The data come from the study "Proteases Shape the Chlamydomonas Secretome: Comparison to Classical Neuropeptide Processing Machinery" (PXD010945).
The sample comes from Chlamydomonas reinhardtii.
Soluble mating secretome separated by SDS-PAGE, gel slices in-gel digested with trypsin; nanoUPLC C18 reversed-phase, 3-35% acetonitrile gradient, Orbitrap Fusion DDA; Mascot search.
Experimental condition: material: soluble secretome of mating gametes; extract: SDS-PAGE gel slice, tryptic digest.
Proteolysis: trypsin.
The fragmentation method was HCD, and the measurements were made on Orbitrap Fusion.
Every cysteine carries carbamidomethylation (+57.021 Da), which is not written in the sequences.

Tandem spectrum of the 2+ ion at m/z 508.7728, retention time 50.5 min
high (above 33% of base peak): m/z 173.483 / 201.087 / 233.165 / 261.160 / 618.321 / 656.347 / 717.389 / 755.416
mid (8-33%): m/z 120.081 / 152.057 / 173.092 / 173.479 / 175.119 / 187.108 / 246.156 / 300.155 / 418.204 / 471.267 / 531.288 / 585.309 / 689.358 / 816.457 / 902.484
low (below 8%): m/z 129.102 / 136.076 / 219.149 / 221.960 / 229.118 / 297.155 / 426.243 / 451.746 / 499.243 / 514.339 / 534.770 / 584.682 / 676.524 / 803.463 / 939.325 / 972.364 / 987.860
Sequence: AEVVSLGDAR
Confidence in the match: 99%
Molecular formula: C42H73N13O16
Calculated mass: 1015.5298 Da
Matched intensity: 32%
Bonds covered: 7 of 9
Source protein: Uncharacterized protein (CHLRE_07g312750v5, A8I5Y2)
Protein positions: 134-143
Organism: Chlamydomonas reinhardtii
Measured neutral mass: 1015.531 Da
Residues the ladder does not order: A1-E2, G7-D8
Labelled peaks:
175.12 y1
246.16 y2
418.20 y4
531.29 y5
618.32 y6
717.39 y7
816.46 y8
201.09 b2
300.16 b3
173.09 a2
Another precursor seems to contribute: IFVANPAQR/2 at m/z 508.29, with b2 261.16, y4 471.27, y5 585.31, y6 656.35, y7 755.42, y8 902.48